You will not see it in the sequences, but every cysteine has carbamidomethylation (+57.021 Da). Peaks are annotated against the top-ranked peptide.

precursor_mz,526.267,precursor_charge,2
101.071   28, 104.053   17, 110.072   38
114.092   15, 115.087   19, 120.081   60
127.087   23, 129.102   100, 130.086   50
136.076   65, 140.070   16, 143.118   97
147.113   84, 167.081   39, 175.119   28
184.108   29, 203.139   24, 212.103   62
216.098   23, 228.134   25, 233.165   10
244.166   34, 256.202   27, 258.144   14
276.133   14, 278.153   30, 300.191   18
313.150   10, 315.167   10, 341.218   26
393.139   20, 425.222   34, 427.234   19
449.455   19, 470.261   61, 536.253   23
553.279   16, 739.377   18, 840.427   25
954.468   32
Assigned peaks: y1-H2O = 129.102, y1 = 147.113, b2 = 212.103, immonium F = 120.081, y1-NH3 = 130.086, y3 = 425.222, y8 = 954.468, y2 = 278.153, a2 = 184.108, immonium Q = 101.071, y7 = 840.427, y4-NH3 = 536.253, y6 = 739.377, immonium M = 104.053, y4 = 553.279, b3 = 313.150, int. SVQ = 315.167
Peptide: PNTSVQFMK, almost certain, 99%
Formula: C46H74N12O14S; Calculated monoisotopic mass: 1050.5168 Da; Intensity explained: 48%; Backbone bonds with an ion: 7 of 8; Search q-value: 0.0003; From protein: Fatty acid synthase (FASN, F7DDN1); Taxon: Equus caballus; Measured neutral mass: 1050.519 Da; Order not fixed by the main ion series: S4-V5

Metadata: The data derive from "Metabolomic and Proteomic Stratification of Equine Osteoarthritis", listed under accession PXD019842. organism=Equus caballus. Recorded for this sample: material: synovial fluid; extract: ProteoMiner depleted. Cleaved with trypsin. Recorded on Q Exactive.